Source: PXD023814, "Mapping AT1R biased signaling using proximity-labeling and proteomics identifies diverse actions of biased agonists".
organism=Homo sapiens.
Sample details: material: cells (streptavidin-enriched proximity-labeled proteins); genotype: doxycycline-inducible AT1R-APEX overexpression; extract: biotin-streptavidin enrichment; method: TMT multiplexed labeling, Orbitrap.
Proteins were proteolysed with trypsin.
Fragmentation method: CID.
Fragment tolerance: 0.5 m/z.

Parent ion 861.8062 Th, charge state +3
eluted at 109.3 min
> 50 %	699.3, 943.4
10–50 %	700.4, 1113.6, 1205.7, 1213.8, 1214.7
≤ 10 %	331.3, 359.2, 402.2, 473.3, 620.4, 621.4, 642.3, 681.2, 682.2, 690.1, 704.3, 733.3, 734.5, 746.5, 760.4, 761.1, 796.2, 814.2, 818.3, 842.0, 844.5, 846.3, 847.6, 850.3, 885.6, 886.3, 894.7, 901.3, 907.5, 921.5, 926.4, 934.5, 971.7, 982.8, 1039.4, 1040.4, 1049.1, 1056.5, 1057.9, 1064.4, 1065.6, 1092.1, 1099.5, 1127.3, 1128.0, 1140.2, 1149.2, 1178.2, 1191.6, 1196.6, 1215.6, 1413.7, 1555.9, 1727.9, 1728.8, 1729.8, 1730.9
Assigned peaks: no assignments
Match: unassigned
Neutral mass: 2582.397 Da